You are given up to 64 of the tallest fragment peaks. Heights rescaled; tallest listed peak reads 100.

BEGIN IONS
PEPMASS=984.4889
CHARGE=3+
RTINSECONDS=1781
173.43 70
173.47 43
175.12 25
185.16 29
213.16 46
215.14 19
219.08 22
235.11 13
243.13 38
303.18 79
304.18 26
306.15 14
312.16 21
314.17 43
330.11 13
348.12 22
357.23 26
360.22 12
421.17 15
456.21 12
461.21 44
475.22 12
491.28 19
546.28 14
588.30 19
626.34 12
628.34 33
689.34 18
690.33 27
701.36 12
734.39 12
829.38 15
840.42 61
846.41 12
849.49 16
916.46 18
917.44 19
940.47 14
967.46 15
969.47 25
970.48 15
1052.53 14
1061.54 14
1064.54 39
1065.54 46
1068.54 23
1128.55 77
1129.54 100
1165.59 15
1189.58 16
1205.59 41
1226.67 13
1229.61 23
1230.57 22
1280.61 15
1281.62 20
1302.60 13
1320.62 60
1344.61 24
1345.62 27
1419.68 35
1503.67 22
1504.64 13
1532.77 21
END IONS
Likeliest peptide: IEAM[Oxidation]IGNSPVDYIIVN[Deamidated]HVEPDHSGSIK
Match probability: 0.99
Also possible: none
Error: +2.2 ppm | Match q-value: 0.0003 | Protein's organism: Fusobacterium nucleatum | Residues the ladder does not order: I1-E2, G6-I13, P20-D21, S23-K27
Peaks accounted for: a2 at 215.14; b2 at 243.13; internal PVD at 312.16; b3 at 314.17; internal EAM[Oxidation]-H2O at 330.11; internal EAM[Oxidation] at 348.12; b4 at 461.21; internal PVDY at 475.22; y5 at 491.28; internal PVDYI at 588.30; y6 at 628.34; y8 at 840.42; y9 at 969.47; y10 at 1068.54; y22++ at 1189.58; y11 at 1205.59; y12-H2O at 1302.60; y12 at 1320.62; b13 at 1419.68; b14 at 1532.77

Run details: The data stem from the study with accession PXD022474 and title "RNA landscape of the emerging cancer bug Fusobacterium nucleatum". The sample analysed here came from Fusobacterium nucleatum subsp. nucleatum ATCC 23726. Protease: trypsin. Instrument = Orbitrap Fusion; fragmentation = HCD.